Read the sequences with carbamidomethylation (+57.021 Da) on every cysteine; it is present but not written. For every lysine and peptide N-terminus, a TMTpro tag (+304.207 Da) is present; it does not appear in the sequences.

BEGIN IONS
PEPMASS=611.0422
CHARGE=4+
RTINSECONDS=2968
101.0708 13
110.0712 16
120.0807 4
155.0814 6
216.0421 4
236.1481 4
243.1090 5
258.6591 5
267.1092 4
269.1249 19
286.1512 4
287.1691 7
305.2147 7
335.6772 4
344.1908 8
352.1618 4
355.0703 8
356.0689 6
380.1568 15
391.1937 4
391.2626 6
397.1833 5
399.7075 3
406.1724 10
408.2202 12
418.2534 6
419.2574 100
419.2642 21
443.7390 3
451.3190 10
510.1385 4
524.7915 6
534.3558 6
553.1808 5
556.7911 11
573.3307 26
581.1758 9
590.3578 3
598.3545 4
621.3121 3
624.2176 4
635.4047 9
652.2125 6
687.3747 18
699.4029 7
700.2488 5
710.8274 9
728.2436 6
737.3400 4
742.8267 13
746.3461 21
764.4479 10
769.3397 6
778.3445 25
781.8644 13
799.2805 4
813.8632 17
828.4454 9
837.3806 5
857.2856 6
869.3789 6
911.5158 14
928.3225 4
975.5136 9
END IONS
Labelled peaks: 101.07 (imm(Q)), 110.07 (imm(H)), 120.08 (imm(F)), 155.08 (PG internal), 216.04 (imm(Y(ph))), 243.11 (NQ internal), 267.11 (EH internal), 269.12 (PGN internal), 305.21 (tag ion), 391.26 (a_1), 397.18 (PGNQ internal), 419.26 (b_1), 451.32 (y_1), 510.14 (Y[+79.9663]EH internal), 524.79 (y_6-CH4SO²⁺), 534.36 (y_2-CH4SO), 556.79 (y_6²⁺), 573.33 (b_3), 581.18 (AY[+79.9663]EH internal), 598.35 (y_2), 621.31 (y_7²⁺), 635.40 (y_3-CH4SO), 687.37 (b_4), 699.40 (y_3), 710.83 (y_8-CH4SO²⁺), 742.83 (y_8²⁺), 746.35 (y_9-CH4SO²⁺), 764.45 (y_4-CH4SO), 769.34 (y_9-H2O²⁺), 778.34 (y_9²⁺), 781.86 (y_10-CH4SO²⁺), 813.86 (y_10²⁺), 828.45 (y_4), 869.38 (y_11-NH3²⁺), 911.52 (y_5-CH4SO), 975.51 (y_5)
Putative peptide: NPGNQAAY[+79.9663]EHFETM[+15.9949]K
ID confidence: high
Modifications: phosphorylation on Y8 and oxidation on M14
Chemical formula: C91[13C]14H160N23[15N]4O35PS
Calculated monoisotopic mass: 2440.1380 Da
Error: +0.7 ppm
Explained intensity: 72%
Bond coverage: 13 of 14
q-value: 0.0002
Protein's organism: Homo sapiens

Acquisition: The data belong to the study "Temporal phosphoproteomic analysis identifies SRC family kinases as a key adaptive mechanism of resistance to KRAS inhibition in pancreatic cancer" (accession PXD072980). Biological source: Homo sapiens. Sample conditions: material: pancreatic cancer cells. Enzyme: trypsin. MS2 spectra: HCD, acquired on Orbitrap Exploris 480.